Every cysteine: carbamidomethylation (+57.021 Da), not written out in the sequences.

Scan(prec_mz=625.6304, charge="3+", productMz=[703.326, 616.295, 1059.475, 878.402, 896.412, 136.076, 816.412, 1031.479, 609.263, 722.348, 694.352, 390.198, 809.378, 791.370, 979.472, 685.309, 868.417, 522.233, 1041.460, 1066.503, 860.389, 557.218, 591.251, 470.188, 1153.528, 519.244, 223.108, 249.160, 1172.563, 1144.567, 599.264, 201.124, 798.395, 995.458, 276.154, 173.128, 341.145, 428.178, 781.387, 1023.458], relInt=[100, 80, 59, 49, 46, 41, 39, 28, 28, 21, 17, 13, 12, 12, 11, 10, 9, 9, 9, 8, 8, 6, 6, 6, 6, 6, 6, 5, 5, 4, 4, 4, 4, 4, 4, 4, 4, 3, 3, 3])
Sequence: SRYDSISSYISPENEK
Confidence: high, 99%
Other candidates: none close
Modified residues: none; Calculated mass: 1873.8694 Da; Explained intensity: 95%; Bond coverage: 11 of 15; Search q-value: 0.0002
Assignments:
mz,ion
276.154,y2
390.198,y3
519.244,y4
616.295,y5
703.326,y6
816.412,y7
979.472,y8
1066.503,y9
1153.528,y10
522.233,b4
609.263,b5
722.348,b6
809.378,b7
896.412,b8
1059.475,b9
1172.563,b10
599.264,y5-17
685.309,y6-18
798.395,y7-18
591.251,b5-18
791.370,b7-18
878.402,b8-18
1041.460,b9-18
694.352,a6
781.387,a7
868.417,a8
1031.479,a9
1144.567,a10
173.128,internal-SI-28
201.124,internal-SI
341.145,internal-PEN
428.178,internal-SPEN
470.188,internal-PENE
136.076,immonium Y

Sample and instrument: Species in the dataset: Spodoptera frugiperda and Trichoplusia ni. Sample conditions: strain: High Five; material: cells; extract: tryptic peptides, high pH reversed-phase prefractionated; method: MaxQuant Andromeda peak list, HCD FTMS. For digestion, trypsin was used. Multiply charged fragments may be listed at their singly charged m/z, since the data were charge-deconvoluted.